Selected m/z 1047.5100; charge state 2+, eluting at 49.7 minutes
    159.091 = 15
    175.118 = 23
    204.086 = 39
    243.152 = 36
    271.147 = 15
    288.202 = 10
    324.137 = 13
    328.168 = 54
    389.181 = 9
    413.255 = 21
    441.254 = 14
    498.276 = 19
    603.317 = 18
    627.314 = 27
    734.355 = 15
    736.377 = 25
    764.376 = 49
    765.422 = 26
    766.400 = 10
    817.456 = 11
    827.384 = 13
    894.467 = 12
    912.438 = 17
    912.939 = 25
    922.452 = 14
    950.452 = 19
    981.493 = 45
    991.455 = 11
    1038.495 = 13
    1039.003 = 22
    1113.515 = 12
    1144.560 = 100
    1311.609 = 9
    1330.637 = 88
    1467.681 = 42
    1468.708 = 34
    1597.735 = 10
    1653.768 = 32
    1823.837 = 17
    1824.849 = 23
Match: [+26.0157]-LMGLGEHWYSESNYILR
Chance of being right: 0.85
Monoisotopic mass: 2093.0040 Da; Backbone bonds with an ion: 12 of 16; Protein match: Larval serum protein 1 alpha chain (Lsp1alpha, P11995); Residues: 257-273; Organism: Drosophila melanogaster; Measured neutral mass: 2093.005 Da
Ions assigned: imm(W) at 159.091, y1 at 175.118, a2 at 243.152, b2 at 271.147, y2 at 288.202, b3 at 328.168, a4 at 413.255, b4 at 441.254, b5 at 498.276, b6 at 627.314, y11++ at 734.355, a7 at 736.377, b7 at 764.376, y6 at 765.422, y13++ at 827.384, y7 at 894.467, y15++ at 912.438, y15++ isotope at 912.939, a8 at 922.452, b8 at 950.452, y8 at 981.493, precursor-H2O++ at 1038.495, precursor-NH3++ at 1039.003, b9 at 1113.515, y9 at 1144.560, y10 at 1330.637, y13 at 1653.768

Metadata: Sample from Drosophila melanogaster. Proteins were subjected to digestion with trypsin. MS instrument: Q Exactive | fragmentation: HCD.